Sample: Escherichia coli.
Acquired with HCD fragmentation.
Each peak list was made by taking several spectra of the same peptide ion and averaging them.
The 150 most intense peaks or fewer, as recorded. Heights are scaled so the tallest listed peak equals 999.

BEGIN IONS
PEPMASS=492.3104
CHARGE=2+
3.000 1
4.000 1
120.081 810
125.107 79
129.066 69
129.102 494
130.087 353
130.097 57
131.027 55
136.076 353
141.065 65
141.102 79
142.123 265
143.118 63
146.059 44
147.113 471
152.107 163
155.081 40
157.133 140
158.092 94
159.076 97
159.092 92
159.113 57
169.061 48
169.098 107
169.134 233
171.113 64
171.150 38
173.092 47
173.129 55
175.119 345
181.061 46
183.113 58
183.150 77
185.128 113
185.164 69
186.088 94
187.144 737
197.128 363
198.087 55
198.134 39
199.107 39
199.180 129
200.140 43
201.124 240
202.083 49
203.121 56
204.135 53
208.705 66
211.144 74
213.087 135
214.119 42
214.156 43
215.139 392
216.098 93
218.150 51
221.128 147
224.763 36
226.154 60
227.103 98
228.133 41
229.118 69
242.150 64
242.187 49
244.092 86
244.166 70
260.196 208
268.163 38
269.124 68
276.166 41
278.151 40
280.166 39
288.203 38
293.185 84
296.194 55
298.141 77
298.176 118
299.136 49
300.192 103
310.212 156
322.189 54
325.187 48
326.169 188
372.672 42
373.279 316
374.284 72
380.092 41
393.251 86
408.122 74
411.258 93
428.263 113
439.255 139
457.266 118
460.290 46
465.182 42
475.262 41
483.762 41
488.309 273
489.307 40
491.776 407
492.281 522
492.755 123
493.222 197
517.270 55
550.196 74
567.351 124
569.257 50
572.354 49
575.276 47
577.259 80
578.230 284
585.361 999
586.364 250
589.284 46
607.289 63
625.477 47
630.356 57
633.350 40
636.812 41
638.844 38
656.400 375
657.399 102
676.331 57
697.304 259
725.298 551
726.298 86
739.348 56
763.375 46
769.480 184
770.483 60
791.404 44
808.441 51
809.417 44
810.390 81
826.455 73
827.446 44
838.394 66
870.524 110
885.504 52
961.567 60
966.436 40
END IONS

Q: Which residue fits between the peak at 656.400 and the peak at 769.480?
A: A residue mass of 113.084, that of leucine or isoleucine (L/I), matches the observed gap of 113.080.

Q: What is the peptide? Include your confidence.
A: LTIAPN[Deamidated]LLK
Match probability: 0.99
Next best: none found

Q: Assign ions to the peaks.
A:
| m/z | ion |
|---|---|
| 129.102 | y1-H2O |
| 130.087 | y1-NH3 |
| 147.113 | y1 |
| 187.144 | a2 |
| 197.128 | b2-H2O |
| 198.134 | b2-H2O iso1 |
| 215.139 | b2 |
| 242.187 | y2-H2O |
| 260.196 | y2 |
| 293.185 | y5++ |
| 310.212 | b3-H2O |
| 326.169 | PN[Deamidated]L internal |
| 373.279 | y3 |
| 374.284 | y3 iso1 |
| 439.255 | PN[Deamidated]LL internal |
| 488.309 | y4 |
| 489.307 | y4 iso1 |
| 585.361 | y5 |
| 586.364 | y5 iso1 |
| 656.400 | y6 |
| 657.399 | y6 iso1 |
| 769.480 | y7 |
| 770.483 | y7 iso1 |
| 870.524 | y8 |

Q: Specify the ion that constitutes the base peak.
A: The annotation at m/z 585.361 is y5, which stands for the last 5 residues (PNLLK), charge 1+.

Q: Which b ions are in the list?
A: b2.